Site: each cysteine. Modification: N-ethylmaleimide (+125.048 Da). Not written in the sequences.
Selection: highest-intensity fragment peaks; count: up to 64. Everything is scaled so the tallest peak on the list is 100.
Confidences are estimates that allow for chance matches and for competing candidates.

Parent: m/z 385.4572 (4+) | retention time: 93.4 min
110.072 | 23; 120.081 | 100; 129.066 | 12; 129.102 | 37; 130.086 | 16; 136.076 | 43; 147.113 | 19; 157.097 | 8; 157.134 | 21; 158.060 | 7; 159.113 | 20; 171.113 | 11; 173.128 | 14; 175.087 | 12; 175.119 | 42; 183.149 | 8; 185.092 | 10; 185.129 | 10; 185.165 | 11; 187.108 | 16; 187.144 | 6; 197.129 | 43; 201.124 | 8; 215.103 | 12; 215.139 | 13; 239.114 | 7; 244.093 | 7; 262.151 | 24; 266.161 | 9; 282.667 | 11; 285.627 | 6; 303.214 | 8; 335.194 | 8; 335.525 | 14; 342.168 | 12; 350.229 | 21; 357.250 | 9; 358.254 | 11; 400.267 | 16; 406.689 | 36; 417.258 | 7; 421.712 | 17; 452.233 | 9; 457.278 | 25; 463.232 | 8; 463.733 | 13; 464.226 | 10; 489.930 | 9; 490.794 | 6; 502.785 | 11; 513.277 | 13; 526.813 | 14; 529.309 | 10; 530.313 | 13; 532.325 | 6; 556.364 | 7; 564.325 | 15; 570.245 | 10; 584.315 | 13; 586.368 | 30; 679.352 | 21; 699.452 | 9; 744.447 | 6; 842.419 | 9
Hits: {"ALRDQIYDFNKR": "secure, 99%"}
Monoisotopic mass: 1537.8001 Da
Matched intensity: 35%
Protein: DREF transcription factor (Dref, O96083)
Taxon: Drosophila melanogaster
Residues whose order the peaks leave open: R3-Q5
Assigned peaks: 120.081: F immonium; 136.076: Y immonium; 175.119: y1; 679.352: y5; 157.134: a2; 421.712: y6²⁺; 564.325: y4; 584.315: b5; 513.277: int. LRDQ; 282.667: y4²⁺; 185.129: b2; 452.233: y10³⁺; 489.930: y11³⁺; 842.419: y6; 303.214: y2; 417.258: y3

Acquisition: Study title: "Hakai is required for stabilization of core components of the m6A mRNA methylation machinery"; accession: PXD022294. Source organism: Drosophila melanogaster. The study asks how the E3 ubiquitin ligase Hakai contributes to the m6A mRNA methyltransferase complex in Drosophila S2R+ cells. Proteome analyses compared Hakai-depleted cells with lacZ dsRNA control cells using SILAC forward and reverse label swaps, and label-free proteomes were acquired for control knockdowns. Recorded for this sample: strain: S2R+; material: cells; genotype: control knockdown (lacZ dsRNA). enzyme=trypsin. How were the spectra acquired? On Q Exactive Plus, using HCD.